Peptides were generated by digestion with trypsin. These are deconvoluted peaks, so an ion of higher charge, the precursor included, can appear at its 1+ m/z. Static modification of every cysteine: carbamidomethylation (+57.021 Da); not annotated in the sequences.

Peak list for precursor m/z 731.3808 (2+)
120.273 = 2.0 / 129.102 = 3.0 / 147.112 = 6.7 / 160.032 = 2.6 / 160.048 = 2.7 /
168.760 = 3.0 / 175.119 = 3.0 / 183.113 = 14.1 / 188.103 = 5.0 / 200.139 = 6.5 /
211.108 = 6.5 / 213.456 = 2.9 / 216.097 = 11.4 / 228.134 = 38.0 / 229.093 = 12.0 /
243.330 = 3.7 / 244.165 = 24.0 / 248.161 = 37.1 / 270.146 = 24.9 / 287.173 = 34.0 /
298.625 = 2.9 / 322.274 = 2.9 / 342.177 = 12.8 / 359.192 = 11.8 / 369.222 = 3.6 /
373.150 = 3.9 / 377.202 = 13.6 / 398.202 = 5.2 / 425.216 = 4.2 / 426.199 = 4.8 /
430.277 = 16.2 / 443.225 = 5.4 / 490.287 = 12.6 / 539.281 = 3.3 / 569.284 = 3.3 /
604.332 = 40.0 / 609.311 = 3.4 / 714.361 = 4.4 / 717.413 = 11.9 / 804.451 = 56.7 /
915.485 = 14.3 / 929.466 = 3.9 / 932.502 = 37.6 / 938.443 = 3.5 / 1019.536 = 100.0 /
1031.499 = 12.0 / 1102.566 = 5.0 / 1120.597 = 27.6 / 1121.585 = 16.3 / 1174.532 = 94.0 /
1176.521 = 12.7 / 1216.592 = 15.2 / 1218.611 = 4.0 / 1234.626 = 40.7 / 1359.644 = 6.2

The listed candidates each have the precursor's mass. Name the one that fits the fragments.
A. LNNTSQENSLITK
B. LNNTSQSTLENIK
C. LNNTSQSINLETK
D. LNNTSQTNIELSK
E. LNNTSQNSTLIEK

Choose C, LNNTSQSINLETK.

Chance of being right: 99%
What each peak is:
| m/z | ion |
|---|---|
| 129.102 | y1-H2O |
| 147.112 | y1 |
| 188.103 | NT-CO internal |
| 200.139 | a2 |
| 211.108 | b2-NH3 |
| 216.097 | NT internal |
| 228.134 | b2 |
| 229.093 | NN internal |
| 248.161 | y2 |
| 342.177 | b3 |
| 359.192 | y3-H2O |
| 377.202 | y3 |
| 425.216 | b4-H2O |
| 426.199 | b4-NH3 |
| 443.225 | b4 |
| 490.287 | y4 |
| 604.332 | y5 |
| 717.413 | y6 |
| 804.451 | y7 |
| 915.485 | y8-NH3 |
| 932.502 | y8 |
| 1019.536 | y9 |
| 1102.566 | y10-H2O |
| 1234.626 | y11 |